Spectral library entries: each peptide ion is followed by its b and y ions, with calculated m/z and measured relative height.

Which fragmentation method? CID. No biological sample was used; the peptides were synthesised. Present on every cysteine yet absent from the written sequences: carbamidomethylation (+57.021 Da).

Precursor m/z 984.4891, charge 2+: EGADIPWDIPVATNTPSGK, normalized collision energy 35
373.135 3 b4
388.219 5 y4
486.219 23 b5
486.261 23 y10(2+)
489.267 2 y5
583.272 1 b6
603.310 3 y6
693.357 1 y13(2+)
704.357 8 y7
741.883 48 y14(2+)
769.352 2 b7
775.394 10 y8
798.425 13 y15(2+)
855.938 3 y16(2+)
874.463 1 y9
884.378 10 b8
891.457 1 y17(2+)
971.516 72 y10
997.463 10 b9
1084.600 12 y11
1193.584 4 b11
1199.627 10 y12
1264.621 4 b12
1365.668 2 b13
1385.706 3 y13
1479.711 2 b14
1482.759 100 y14
1580.759 4 b15
1595.843 1 y15
1677.812 1 b16
1710.870 1 y16
1764.844 1 b17
1821.865 1 b18
1838.928 1 y18

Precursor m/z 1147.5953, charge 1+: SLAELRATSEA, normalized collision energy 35
401.203 2 b4
407.177 1 y4
478.214 1 y5
514.287 2 b5
634.315 4 y6
670.388 20 b6
741.425 3 b7
747.400 100 y7
842.473 5 b8
876.442 4 y8
929.505 16 b9
947.479 9 y9
1058.548 91 b10
1060.563 5 y10

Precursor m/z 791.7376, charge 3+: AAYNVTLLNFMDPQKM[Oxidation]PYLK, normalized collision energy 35
260.197 1 y2
306.145 4 b3
334.178 1 y5(2+)
398.225 1 y6(2+)
420.188 8 b4
423.260 1 y3
462.255 1 y7(2+)
510.781 14 y8(2+)
519.256 34 b5
520.313 11 y4
568.294 26 y9(2+)
620.304 5 b6
633.815 4 y10(2+)
667.348 2 y5
707.349 9 y11(2+)
733.388 12 b7
764.370 49 y12(2+)
795.443 1 y6
820.912 100 y13(2+)
846.472 8 b8
853.932 1 b15(2+)
877.454 70 y14(2+)
923.502 1 y7
960.515 1 b9
977.512 48 y16(2+)
1020.555 3 y8
1034.534 87 y17(2+)
1057.508 1 b18(2+)
1107.583 16 b10
1114.050 2 b19(2+)
1116.066 67 y18(2+)
1135.582 1 y9
1151.584 1 y19(2+)
1238.624 5 b11
1353.651 2 b12
1413.691 1 y11
1527.733 1 y12
1753.902 1 y14

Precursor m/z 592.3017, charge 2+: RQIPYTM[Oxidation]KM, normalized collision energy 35
248.156 1 b4(2+)
278.153 15 y2
285.167 7 b2
345.153 1 y5(2+)
380.211 3 b6(2+)
393.680 1 y6(2+)
398.251 100 b3
425.189 9 y3
450.222 1 y7(2+)
453.729 3 b7(2+)
495.304 8 b4
514.251 1 y8(2+)
517.776 10 b8(2+)
658.367 31 b5
689.300 2 y5
759.415 33 b6
786.352 50 y6
899.437 2 y7
906.450 69 b7
1027.495 2 y8
1034.545 7 b8